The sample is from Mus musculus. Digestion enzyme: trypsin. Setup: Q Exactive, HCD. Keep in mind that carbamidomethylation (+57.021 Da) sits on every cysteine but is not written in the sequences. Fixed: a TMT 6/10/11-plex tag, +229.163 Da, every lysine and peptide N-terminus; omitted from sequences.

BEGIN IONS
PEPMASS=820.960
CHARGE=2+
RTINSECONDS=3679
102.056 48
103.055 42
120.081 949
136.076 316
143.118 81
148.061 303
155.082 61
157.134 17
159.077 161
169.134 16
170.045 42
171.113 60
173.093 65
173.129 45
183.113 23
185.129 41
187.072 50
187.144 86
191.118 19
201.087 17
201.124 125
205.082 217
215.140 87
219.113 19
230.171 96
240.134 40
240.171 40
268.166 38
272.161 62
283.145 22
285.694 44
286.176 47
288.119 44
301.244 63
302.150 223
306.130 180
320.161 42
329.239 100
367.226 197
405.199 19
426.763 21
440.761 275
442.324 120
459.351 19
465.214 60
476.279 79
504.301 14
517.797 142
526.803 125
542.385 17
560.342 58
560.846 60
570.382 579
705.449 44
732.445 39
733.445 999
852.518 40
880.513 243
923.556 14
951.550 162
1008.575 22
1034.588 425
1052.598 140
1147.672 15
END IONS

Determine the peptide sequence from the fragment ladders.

Neutral precursor mass: 1639.905 Da, from m/z 820.960 at charge 2+.

Reading from the C-terminal end, the y series starts at water plus a proton (19.018):
y1 148.061: +129.043 = E
y2 205.082: +57.021 = G
y3 306.130: +101.048 = T
y4 405.199: +99.069 = V
Remaining mass between the last y ion and MH+: 1235.71 = a stretch of undetermined residues

Reading the b ions from the N-terminus, with a proton (1.007) as the start:
b1 329.239: +328.232 = V with the terminal +229.16
b2 442.324: +113.085 = L/I
b3 570.382: +128.058 = Q
b4 733.445: +163.063 = Y
b5 880.513: +147.068 = F
b6 951.550: +71.037 = A
b7 1052.598: +101.048 = T

From b 1052.598, y 405.199 and the neutral mass: 184.12 = a mass that would fit A + L/I

That gives VLQYFAT[184.12]VTGE; these steps do not settle the rest. Any L could be I.

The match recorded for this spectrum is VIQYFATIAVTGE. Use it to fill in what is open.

184.12 = IA (calculated 184.121)
Total: 1639.902 Da calculated, 1639.905 Da from the precursor.

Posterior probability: 0.99
Ion assignments:
| m/z | ion |
|---|---|
| 733.445 | b4 |
| 120.081 | F immonium |
| 570.382 | b3 |
| 1034.588 | b7-18 |
| 136.076 | Y immonium |
| 148.061 | y1 |
| 880.513 | b5 |
| 302.150 | int(FAT-18) |
| 205.082 | y2 |
| 306.130 | y3 |
| 951.550 | b6 |
| 159.077 | int(TG) |
| 1052.598 | b7 |
| 201.124 | int(VT) |
| 442.324 | b2 |
| 329.239 | b1 |
| 230.171 | tag ion |
| 215.140 | int(TI) |
| 187.144 | int(TI-28) |
| 143.118 | int(AV-28) |
| 173.093 | int(AT) |
| 301.244 | a1 |
| 272.161 | int(AVT) |
| 155.082 | int(AT-18) |
| 171.113 | int(AV) |
| 187.072 | y2-18 |
| 102.056 | E immonium |
| 286.176 | int(ATI) |
| 173.129 | int(VT-28) |
| 705.449 | a4 |
| 288.119 | y3-18 |
| 320.161 | int(FAT) |
| 185.129 | int(IA) |
| 852.518 | a5 |
| 268.166 | int(ATI-18) |
| 183.113 | int(VT-18) |
| 219.113 | int(FA) |
| 191.118 | int(FA-28) |
| 405.199 | y4 |
| 157.134 | int(IA-28) |
| 542.385 | a3 |
| 1147.672 | b8-18 |
| 923.556 | a6 |